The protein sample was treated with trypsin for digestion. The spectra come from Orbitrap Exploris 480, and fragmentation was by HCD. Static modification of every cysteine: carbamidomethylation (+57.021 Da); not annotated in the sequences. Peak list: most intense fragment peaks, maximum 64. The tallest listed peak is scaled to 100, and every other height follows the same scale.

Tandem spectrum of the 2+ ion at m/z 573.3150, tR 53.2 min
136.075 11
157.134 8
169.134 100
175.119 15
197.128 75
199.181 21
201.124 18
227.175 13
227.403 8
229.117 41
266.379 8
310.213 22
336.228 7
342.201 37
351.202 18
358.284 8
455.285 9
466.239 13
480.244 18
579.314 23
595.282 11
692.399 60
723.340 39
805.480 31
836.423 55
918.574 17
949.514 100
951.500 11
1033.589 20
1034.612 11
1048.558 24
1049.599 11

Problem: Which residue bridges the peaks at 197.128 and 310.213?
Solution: Gap 113.085: leucine or isoleucine (L/I), residue mass 113.084.

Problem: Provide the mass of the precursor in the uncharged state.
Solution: In daltons, 1144.615, from (m/z − 1.00728) × 2.

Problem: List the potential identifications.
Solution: PVLLQEYQR
Estimated confidence: 0.90
Next best: -

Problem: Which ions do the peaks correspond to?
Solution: [(136.08, "immonium Y"), (169.13, "a2"), (175.12, "y1"), (197.13, "b2"), (199.18, "int(LL-CO)"), (227.18, "int(LL)"), (310.21, "b3"), (466.24, "y3"), (595.28, "y4"), (723.34, "y5"), (836.42, "y6"), (949.51, "y7")]

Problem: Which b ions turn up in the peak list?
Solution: b2 and b3.

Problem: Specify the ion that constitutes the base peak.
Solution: The peak at m/z 949.514 is y7: the last 7 residues (LLQEYQR), charge 1+.

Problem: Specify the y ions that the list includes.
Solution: y1, y3, y4, y5, y6 and y7.

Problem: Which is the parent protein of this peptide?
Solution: Phosphoenolpyruvate-dependent phosphotransferase system (ptsP, P37177, Escherichia coli), residues 399 to 407.